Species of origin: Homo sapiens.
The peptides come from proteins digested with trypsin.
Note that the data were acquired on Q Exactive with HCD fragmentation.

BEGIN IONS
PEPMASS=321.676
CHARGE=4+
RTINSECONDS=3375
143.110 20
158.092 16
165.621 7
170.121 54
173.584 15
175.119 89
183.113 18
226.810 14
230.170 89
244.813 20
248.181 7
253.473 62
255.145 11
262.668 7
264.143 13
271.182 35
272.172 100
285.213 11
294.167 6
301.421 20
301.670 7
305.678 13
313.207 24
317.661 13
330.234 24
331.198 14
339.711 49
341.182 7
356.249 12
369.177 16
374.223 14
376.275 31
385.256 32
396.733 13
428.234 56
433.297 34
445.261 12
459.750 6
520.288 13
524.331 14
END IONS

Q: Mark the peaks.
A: 158.092 [y1-NH3+] | 175.119 [y1+] | 226.810 [y5+++] | 230.170 [intact tag] | 255.145 [y2-NH3+] | 262.668 [y4-NH3++] | 271.182 [y4++] | 272.172 [y2+] | 305.678 [prec-CH4SO++++] | 331.198 [y5-NH3++] | 339.711 [y5++] | 385.256 [y3+] | 396.733 [y6++] | 428.234 [b2-CH4SO+] | 524.331 [y4-NH3+]

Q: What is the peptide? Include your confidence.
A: [+229.1629]-M[+15.9949]DNHRIPR
Confidence: near certain
Competing matches: nothing close

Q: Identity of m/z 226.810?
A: m/z 226.810 is due to y5+++, that is, the last 5 residues (HRIPR), charge 3+.

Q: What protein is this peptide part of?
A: Peroxisomal acyl-coenzyme A oxidase 1 (ACOX1, Q15067), residues 242 to 249.

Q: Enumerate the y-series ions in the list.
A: y1, y2, y3, y4, y5 and y6.